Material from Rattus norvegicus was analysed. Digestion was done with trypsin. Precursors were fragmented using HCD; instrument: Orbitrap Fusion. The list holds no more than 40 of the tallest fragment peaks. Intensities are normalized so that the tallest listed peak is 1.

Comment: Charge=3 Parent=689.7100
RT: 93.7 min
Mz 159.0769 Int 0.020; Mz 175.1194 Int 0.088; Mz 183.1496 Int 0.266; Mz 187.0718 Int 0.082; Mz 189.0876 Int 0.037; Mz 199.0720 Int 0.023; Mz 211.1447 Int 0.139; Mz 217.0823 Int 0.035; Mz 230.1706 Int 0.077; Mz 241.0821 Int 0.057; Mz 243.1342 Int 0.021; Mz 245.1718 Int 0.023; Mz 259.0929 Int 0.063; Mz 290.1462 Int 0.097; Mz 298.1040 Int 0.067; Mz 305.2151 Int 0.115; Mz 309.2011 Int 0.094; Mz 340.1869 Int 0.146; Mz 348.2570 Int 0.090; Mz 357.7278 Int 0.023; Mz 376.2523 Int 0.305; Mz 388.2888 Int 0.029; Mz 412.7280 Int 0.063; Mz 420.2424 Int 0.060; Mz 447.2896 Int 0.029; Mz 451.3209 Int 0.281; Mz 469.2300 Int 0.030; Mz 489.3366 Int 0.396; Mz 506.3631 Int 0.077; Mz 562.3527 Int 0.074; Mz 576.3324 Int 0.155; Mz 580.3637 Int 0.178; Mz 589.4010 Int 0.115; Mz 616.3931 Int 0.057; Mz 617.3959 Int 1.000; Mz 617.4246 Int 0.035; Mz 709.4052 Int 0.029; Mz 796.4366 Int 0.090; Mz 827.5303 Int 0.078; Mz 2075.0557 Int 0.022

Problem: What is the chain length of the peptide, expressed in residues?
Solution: Residue count: 13.

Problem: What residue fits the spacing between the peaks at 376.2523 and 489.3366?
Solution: The distance between the peaks is 113.0843, which fits the residue mass of leucine or isoleucine (L/I), 113.0841.

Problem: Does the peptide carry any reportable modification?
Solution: Yes. Modification list: a TMTpro tag on the N-terminus and a TMTpro tag on K13.

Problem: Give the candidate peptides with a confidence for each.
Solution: [TMTpro]-ALQPLEEGESEEK[TMTpro]
Conf.: 0.99

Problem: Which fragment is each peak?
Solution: int(EG-CO) at 159.0769, int(PL-CO) at 183.1496, int(EG) at 187.0718, int(ES-CO) at 189.0876, int(ES-H2O) at 199.0720, int(PL) at 211.1447, int(ES) at 217.0823, int(EE-H2O) at 241.0821, int(LE) at 243.1342, int(EE) at 259.0929, cleaved tag at 305.2151, int(PLE) at 340.1869, a1 at 348.2570, b1 at 376.2523, y1 at 451.3209, int(PLEE) at 469.2300, b2 at 489.3366, y2-H2O at 562.3527, y2 at 580.3637, a3 at 589.4010, b3 at 617.3959, y3 at 709.4052, y4 at 796.4366, b5 at 827.5303

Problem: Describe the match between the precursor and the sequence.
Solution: Against the calculated m/z of 689.7082, the error is +2.6 ppm.